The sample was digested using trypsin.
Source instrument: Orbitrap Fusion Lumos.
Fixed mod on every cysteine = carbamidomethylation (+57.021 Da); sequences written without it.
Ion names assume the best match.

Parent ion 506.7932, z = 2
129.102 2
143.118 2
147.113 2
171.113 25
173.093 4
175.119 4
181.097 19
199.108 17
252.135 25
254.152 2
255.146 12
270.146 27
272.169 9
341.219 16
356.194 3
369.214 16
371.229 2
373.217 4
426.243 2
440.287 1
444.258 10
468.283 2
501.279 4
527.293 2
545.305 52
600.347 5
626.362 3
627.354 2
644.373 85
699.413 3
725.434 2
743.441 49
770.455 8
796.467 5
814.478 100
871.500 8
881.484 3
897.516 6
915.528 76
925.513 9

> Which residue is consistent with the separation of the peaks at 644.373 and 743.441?
The interval measures 99.068 and matches valine (V), residue mass 99.068.

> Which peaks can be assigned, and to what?
171.113 -> a2, 173.093 -> int(TA), 175.119 -> y1, 181.097 -> b2-H2O, 199.108 -> b2, 252.135 -> b3-H2O, 255.146 -> y2-NH3, 270.146 -> b3, 272.169 -> y2, 341.219 -> a4, 356.194 -> y3-NH3, 369.214 -> b4, 371.229 -> int(TAVV), 373.217 -> y3, 426.243 -> y4-H2O, 440.287 -> a5, 444.258 -> y4, 468.283 -> b5, 527.293 -> y5-H2O, 545.305 -> y5, 626.362 -> y6-H2O, 644.373 -> y6, 725.434 -> y7-H2O, 743.441 -> y7, 796.467 -> y8-H2O, 814.478 -> y8, 897.516 -> y9-H2O, 915.528 -> y9

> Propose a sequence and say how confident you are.
* PTAVVTATPR, probability 99%